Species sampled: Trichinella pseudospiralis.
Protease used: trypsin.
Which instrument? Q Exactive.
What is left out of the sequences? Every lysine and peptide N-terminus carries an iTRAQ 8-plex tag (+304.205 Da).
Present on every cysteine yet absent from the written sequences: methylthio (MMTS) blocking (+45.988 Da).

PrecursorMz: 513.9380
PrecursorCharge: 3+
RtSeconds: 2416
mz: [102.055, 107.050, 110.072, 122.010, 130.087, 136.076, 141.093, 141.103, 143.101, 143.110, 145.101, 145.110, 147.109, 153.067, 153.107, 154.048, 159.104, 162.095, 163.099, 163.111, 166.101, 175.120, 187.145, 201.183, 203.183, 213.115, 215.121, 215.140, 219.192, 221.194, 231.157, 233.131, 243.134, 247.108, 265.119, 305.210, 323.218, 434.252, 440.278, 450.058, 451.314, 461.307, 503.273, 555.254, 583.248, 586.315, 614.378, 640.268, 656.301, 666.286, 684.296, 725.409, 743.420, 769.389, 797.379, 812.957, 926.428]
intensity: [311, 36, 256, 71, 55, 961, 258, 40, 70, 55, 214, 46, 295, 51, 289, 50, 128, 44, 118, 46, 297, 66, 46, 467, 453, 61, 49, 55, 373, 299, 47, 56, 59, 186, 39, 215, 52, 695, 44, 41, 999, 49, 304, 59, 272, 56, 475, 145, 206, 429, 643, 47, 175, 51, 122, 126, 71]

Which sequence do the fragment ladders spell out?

In neutral form, the 3+ precursor at m/z 513.9380 has a mass of 1538.792 Da.

y ions: C-terminus first, starting mass water plus a proton (19.018):
y1 451.314: +432.296 = K(+304.21)
y2 614.378: +163.064 = Y
y3 743.420: +129.042 = E
Last y -> MH+ (whole peptide): 796.38 = an unassigned stretch

b series (read from the N-terminus; start 1.007, a proton):
b1 434.252: +433.245 = E with the terminal +304.21
b2 583.248: +148.996 = C(+45.99)
b3 684.296: +101.048 = T
b4 797.379: +113.083 = L/I
b5 926.428: +129.049 = E
From the final b ion to the full peptide (MH+, water subtracted): 595.36 = a mass that would fit K(+304.21) + Y

ECTIEYK, calculated mass 1538.793 Da, is the peptide that was matched. The masses do not tell L from I, so that choice is not read from the ladders.

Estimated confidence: confident
Assigned peaks: [(102.055, "E immonium"), (136.076, "Y immonium"), (187.145, "int. TI-CO"), (215.140, "int. TI"), (243.134, "int. IE"), (305.210, "whole tag"), (434.252, "b1"), (451.314, "y1"), (555.254, "a2"), (583.248, "b2"), (614.378, "y2"), (656.301, "a3"), (666.286, "b3-H2O"), (684.296, "b3"), (725.409, "y3-H2O"), (743.420, "y3"), (769.389, "a4"), (797.379, "b4"), (926.428, "b5")]